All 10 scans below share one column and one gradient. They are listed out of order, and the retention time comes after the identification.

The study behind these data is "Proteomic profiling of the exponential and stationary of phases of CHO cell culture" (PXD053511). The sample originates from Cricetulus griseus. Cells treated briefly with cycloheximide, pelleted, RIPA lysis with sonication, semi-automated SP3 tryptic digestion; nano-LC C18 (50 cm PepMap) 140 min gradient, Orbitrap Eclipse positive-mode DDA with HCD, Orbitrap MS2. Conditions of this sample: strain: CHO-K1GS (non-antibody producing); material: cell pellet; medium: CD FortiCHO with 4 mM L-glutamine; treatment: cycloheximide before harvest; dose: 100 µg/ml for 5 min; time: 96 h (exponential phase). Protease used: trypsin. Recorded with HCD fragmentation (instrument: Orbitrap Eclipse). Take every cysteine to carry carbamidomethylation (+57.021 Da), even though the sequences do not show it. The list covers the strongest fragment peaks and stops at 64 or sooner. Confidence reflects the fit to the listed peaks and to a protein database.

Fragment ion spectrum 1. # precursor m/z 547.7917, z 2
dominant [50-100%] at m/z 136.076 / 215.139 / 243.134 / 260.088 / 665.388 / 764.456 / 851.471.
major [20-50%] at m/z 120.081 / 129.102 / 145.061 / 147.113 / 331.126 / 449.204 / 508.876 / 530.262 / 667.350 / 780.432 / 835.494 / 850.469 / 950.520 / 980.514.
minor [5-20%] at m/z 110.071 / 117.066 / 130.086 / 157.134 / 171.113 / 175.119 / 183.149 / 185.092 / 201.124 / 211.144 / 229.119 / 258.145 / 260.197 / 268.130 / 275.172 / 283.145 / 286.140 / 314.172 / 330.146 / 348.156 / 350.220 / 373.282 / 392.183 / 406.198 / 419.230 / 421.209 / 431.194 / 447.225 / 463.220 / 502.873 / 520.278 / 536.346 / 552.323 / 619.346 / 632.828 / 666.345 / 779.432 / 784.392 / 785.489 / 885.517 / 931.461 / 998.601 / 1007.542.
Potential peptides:
1. SGDAVEYLLK, probability 0.99
Identified fragments:
  260.088 b3
  665.388 y5
  136.076 immonium Y
  764.456 y6
  835.494 y7
  145.061 b2
  147.113 y1
  950.520 y8
  129.102 y1-H2O
  331.126 b4
  536.346 y4
  260.197 y2
  117.066 a2
  130.086 y1-NH3
  406.198 int. EYL
  392.183 int. VEY
  373.282 y3
  286.140 int. DAV
  463.220 int. AVEY
  1007.542 y9
Looks chimeric with: LEALDYLQK/2 at m/z 546.80, with b2 243.134, y2 275.172, b3 314.172, y5 666.345, y6 779.432, y7 850.469
Elution time: 63.3 minutes

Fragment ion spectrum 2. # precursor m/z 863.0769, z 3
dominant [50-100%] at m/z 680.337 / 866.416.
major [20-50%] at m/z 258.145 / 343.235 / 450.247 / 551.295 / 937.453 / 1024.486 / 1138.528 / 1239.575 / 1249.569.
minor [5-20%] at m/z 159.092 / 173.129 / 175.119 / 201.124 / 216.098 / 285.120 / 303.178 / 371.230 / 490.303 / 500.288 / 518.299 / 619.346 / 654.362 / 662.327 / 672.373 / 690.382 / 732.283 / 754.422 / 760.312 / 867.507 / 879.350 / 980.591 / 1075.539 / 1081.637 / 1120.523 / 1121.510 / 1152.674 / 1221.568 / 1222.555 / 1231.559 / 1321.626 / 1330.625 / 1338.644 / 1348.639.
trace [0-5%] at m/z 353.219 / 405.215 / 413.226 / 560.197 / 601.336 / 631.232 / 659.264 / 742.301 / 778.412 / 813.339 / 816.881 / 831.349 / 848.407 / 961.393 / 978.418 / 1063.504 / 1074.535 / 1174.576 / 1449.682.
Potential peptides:
1. SLGIFTAGGSGDGEVTNSAWETFQR, probability 0.99
Identified fragments:
  866.416 y6
  680.337 y5
  551.295 y4
  937.453 y7
  1239.575 y10
  1024.486 y8
  1138.528 y9
  258.145 b3
  1249.569 b14
  343.235 a4
  450.247 y3
  175.119 y1
  1222.555 y10-NH3
  159.092 immonium W
  173.129 a2
  371.230 b4
  201.124 b2
  303.178 y2
  1121.510 y9-NH3
  1338.644 y11
  1231.559 b14-H2O
  1348.639 b15
  672.373 b7-H2O
  518.299 b5
  1221.568 y10-H2O
  1120.523 b13
  216.098 int. TN
  690.382 b7
  500.288 b5-H2O
  490.303 a5
  1330.625 b15-H2O
  1321.626 y11-NH3
  662.327 y5-H2O
  619.346 b6
  848.407 y6-H2O
  1063.504 b12
  601.336 b6-H2O
  353.219 b4-H2O
  1449.682 b16
Elution time: 93.7 minutes

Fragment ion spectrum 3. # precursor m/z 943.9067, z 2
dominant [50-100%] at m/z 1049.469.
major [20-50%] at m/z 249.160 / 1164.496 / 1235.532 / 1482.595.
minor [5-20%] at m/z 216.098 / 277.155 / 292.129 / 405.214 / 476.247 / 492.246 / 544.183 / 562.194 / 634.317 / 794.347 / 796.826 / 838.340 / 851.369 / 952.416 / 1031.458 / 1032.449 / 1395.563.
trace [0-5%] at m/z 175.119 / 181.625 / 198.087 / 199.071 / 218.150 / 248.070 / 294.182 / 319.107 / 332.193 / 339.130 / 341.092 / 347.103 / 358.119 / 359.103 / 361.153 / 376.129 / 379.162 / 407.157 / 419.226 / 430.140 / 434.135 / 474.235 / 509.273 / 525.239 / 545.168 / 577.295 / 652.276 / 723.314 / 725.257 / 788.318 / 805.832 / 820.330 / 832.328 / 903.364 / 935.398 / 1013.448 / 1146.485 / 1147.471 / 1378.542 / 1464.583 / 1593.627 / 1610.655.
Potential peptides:
1. LYQSCADPTGCGTGSNAK, probability 0.99
Identified fragments:
  1049.469 y11
  1482.595 y15
  1164.496 y12
  249.160 a2
  1235.532 y13
  851.369 y9
  1395.563 y14
  405.214 b3
  634.317 y7
  277.155 b2
  476.247 y5
  796.826 y16-H2O 2+
  838.340 b7
  292.129 int. YQ
  1031.458 y11-H2O
  794.347 y8
  952.416 y10
  492.246 b4
  1032.449 y11-NH3
  216.098 int. QS
  434.135 int. SCAD
  347.103 int. CAD
  1593.627 y16-NH3
  577.295 y6
  525.239 y11 2+
  805.832 y16 2+
  248.070 int. SC
  332.193 y3
  1610.655 y16
  419.226 y4
  376.129 int. QSC
  218.150 y2
  652.276 b5
  1146.485 y12-H2O
  358.119 int. QSC-H2O
  361.153 int. YQS-H2O
  1464.583 y15-H2O
  820.330 b7-H2O
  319.107 int. SCA
  723.314 b6
  198.087 int. QS-H2O
  935.398 b8
  1147.471 y12-NH3
  1378.542 y14-NH3
  379.162 int. YQS
  474.235 b4-H2O
Elution time: 28.4 minutes

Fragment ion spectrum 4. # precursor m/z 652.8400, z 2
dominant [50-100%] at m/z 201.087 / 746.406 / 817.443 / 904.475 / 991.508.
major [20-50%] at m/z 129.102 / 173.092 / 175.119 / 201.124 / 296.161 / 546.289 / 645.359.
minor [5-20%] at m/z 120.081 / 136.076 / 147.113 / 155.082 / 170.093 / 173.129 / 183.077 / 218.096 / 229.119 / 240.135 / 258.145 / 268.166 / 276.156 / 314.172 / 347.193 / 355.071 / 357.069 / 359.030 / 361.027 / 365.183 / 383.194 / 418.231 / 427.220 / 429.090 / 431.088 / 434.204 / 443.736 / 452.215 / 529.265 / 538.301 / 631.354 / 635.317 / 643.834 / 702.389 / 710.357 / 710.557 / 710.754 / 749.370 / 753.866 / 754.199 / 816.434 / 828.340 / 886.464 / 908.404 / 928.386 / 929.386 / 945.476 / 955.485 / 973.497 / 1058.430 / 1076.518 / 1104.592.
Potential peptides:
1. EALSSATVQAAEK, probability 0.99
Identified fragments:
  991.508 y10
  904.475 y9
  201.087 b2
  746.406 y7
  817.443 y8
  129.102 y1-H2O
  201.124 int. LS
  546.289 y5
  173.092 a2
  645.359 y6
  296.161 b3-H2O
  418.231 y4
  383.194 b4-H2O
  1104.592 y11
  183.077 b2-H2O
  314.172 b3
  147.113 y1
  347.193 y3
  643.834 precursor-H2O 2+
  443.736 y9-H2O 2+
  529.265 y5-NH3
  173.129 int. LS-CO
  973.497 y10-H2O
  886.464 y9-H2O
  276.156 y2
  258.145 y2-H2O
Elution time: 35.2 minutes

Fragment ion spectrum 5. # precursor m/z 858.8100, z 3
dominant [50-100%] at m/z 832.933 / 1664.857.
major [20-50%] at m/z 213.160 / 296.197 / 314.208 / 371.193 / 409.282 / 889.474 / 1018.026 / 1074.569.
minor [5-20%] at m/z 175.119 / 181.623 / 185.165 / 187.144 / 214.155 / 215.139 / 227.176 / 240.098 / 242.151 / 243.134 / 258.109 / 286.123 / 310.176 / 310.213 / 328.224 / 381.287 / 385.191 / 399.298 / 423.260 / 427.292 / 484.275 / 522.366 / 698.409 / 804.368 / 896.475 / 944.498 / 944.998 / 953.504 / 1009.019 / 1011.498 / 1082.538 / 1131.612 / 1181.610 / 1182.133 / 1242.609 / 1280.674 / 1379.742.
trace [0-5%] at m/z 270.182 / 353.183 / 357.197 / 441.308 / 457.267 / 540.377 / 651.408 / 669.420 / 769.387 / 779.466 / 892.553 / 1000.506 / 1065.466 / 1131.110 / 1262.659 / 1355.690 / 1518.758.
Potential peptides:
1. VLTILEQIPGMVVVADKTEDLYK, probability 0.99
Identified fragments:
  832.933 y15 2+
  1664.857 y15
  314.208 b3
  296.197 b3-H2O
  371.193 int. LEQ
  213.160 b2
  889.474 y16 2+
  1074.569 y19 2+
  1018.026 y18 2+
  409.282 b4-H2O
  185.165 a2
  1181.610 y10
  215.139 int. LT
  1280.674 y11
  187.144 int. LT-CO
  427.292 b4
  258.109 int. EQ
  1082.538 y9
  953.504 y17 2+
  944.998 y17-NH3 2+
  1009.019 y18-H2O 2+
  484.275 int. ILEQ
  328.224 int. LTI
  385.191 int. PGMV
  1379.742 y12
  423.260 y3
  1131.612 y20 2+ iso1
  896.475 y7
  522.366 b5-H2O
  240.098 int. EQ-H2O
  214.155 int. QI-CO
  1011.498 y8
  310.213 int. LTI-H2O
  227.176 int. IL
  243.134 int. LE
  310.176 y2
  944.498 y17-H2O 2+
  242.151 int. QI
  399.298 a4
  286.123 int. PGM
  651.408 b6-H2O
  540.377 b5
  669.420 b6
  441.308 int. LTIL
  892.553 b8-H2O
  779.466 b7-H2O
  457.267 int. TILE
  270.182 int. VVA
  1131.110 y20 2+
  1262.659 y11-H2O
  353.183 int. LEQ-H2O
Elution time: 109.4 minutes

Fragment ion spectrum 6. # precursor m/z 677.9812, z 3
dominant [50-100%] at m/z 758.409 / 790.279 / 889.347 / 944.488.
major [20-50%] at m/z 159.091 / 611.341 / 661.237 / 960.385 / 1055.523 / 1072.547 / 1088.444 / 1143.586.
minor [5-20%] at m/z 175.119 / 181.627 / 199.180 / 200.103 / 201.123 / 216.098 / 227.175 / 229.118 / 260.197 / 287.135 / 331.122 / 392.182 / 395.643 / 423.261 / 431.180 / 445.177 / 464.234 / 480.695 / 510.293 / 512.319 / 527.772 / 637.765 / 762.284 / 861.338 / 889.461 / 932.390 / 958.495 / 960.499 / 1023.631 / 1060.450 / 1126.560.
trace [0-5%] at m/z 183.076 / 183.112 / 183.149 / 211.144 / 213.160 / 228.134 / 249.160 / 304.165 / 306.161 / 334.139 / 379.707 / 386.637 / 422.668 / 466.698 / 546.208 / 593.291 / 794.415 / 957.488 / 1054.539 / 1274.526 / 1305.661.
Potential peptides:
1. GRDCGDEVAQWFTSYLK, probability 0.99
Identified fragments:
  790.279 b7
  944.488 y7
  758.409 y6
  889.347 b8
  1088.444 b10
  960.385 b9
  611.341 y5
  159.091 immonium W
  1072.547 y8
  1143.586 y9
  661.237 b6
  1055.523 y8-NH3
  510.293 y4
  445.177 b8 2+
  200.103 int. AQ
  527.772 y8-H2O 2+
  395.643 b7 2+
  480.695 b9 2+
  932.390 a9
  260.197 y2
  1126.560 y9-NH3
  637.765 b11 2+
  423.261 y3
  1060.450 a10
  464.234 y7-NH3 2+
  762.284 a7
  229.118 int. EV
  331.122 b6 2+
  201.123 int. EV-CO
  386.637 b7-H2O 2+
  1054.539 y8-H2O
  1274.526 b11
  379.707 y6 2+
  546.208 b5
Elution time: 92.3 minutes

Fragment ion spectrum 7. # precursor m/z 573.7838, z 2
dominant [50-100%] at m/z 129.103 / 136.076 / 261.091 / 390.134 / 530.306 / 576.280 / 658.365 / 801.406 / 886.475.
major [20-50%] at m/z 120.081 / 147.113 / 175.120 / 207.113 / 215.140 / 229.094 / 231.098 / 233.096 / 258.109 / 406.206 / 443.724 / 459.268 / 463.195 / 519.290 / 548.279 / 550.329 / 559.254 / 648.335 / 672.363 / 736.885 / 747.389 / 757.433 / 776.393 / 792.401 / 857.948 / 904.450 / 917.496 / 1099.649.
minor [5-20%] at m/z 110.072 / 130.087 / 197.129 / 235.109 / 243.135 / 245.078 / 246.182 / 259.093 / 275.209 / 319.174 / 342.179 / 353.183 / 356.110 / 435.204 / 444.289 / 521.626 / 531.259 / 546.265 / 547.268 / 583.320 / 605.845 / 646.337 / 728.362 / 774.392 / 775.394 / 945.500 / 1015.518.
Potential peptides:
1. MEEVQAANVR, probability 0.99
Identified fragments:
  658.365 y6
  886.475 y8
  261.091 b2
  530.306 y5
  390.134 b3
  757.433 y7
  233.096 a2
  175.120 y1
  459.268 y4
  1015.518 y9
Looks chimeric with: EIQQELSSGR/2 at m/z 573.79, with b2 243.135, y3 319.174, y4 406.206, y5 519.290, y6 648.335, y7 776.393, y8 904.450
Elution time: 29.1 minutes

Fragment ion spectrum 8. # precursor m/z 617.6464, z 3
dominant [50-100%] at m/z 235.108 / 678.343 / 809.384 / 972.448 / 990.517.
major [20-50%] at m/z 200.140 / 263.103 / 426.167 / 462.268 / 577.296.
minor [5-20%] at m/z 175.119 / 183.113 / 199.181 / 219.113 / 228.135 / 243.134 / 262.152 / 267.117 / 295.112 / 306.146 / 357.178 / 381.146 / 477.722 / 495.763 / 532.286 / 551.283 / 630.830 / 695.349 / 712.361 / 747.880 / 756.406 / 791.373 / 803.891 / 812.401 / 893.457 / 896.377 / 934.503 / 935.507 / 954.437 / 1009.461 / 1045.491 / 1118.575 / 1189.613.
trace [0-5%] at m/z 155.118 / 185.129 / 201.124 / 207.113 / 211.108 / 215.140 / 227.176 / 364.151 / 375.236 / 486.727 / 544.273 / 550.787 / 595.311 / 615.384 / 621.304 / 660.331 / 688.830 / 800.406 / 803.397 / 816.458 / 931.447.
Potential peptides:
1. NLEAYAAQPHSFVFTR, probability 0.98
Identified fragments:
  990.517 y8
  200.140 a2
  228.135 b2
  747.880 y13 2+
  495.763 y8 2+
  812.401 y14 2+
  712.361 y12 2+
  630.830 y11 2+
  357.178 b3
  175.119 y1
  756.406 y6
  551.283 y9-NH3 2+
  893.457 y7
  306.146 int. AYA
  1118.575 y9
  803.891 y14-NH3 2+
  1189.613 y10
  595.311 y10 2+
  211.108 b2-NH3
  803.397 y14-H2O 2+
  550.787 y9-H2O 2+
  364.151 int. EAY
Looks chimeric with: DFYMTDSISR/2 at m/z 617.78, with y2 262.152, b2 263.103, y3 375.236, b3 426.167, y4 462.268, y5 577.296, y6 678.343, y7 809.384, y8 972.448
Elution time: 64.4 minutes

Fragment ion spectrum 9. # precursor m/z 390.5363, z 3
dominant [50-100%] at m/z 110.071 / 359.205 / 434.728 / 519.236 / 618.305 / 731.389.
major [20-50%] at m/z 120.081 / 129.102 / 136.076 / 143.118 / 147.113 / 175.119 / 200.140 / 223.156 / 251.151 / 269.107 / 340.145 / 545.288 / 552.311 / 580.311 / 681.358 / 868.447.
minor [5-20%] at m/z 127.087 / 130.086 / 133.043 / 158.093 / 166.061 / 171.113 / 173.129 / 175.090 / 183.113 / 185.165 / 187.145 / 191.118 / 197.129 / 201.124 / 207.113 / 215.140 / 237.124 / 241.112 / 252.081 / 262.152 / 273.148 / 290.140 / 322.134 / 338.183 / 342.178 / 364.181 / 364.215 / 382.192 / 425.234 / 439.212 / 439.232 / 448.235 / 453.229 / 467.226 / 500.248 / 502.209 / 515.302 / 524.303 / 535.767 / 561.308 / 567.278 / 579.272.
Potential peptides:
1. VAMHLVCPSR, probability 0.99
Identified fragments:
  731.389 y6
  618.305 y5
  434.728 y7 2+
  359.205 y3
  110.071 immonium H
  519.236 y4
  340.145 int. AMH
  175.119 y1
  269.107 int. MH
  251.151 int. HL
  223.156 int. HL-CO
  868.447 y7
  143.118 a2
  535.767 y9 2+
  382.192 int. MHL
  453.229 int. AMHL
  342.178 y3-NH3
  133.043 immonium C(cam)
  171.113 b2
  439.212 b4
  500.248 y8 2+
  502.209 y4-NH3
  241.112 int. MH-CO
  158.093 y1-NH3
  262.152 y2
Elution time: 33.0 minutes

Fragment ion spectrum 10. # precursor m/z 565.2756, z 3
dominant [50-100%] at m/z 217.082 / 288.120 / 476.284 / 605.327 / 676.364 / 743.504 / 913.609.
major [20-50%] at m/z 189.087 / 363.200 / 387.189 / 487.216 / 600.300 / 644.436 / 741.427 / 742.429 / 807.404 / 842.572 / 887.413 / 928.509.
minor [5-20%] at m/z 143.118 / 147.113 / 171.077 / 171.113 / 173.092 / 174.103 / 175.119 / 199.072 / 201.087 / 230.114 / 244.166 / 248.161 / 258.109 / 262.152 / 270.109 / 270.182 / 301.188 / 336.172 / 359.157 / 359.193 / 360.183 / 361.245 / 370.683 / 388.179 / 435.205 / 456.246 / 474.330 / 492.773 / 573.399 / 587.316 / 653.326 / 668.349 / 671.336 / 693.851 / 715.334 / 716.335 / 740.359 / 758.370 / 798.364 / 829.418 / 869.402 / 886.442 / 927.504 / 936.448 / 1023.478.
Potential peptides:
1. TQEQLASEMAELTSR, probability 0.99
Identified fragments:
  676.364 y6
  605.327 y5
  476.284 y4
  807.404 y7
  363.200 y3
  887.413 b8
  600.300 b5
  487.216 b4
  1023.478 y9
  671.336 b6
  230.114 b2
  262.152 y2
  869.402 b8-H2O
  175.119 y1
  936.448 y8
  740.359 b7-H2O
  587.316 y5-H2O
  653.326 b6-H2O
  359.157 b3
  758.370 b7
Looks chimeric with: SEAVVAVLLTK/2 at m/z 565.35, with y1 147.113, b2 217.082, y2 248.161, b3 288.120, y3 361.245, b4 387.189, y4 474.330, y5 573.399, y6 644.436, y7 743.504, y8 842.572, y9 913.609
Elution time: 71.9 minutes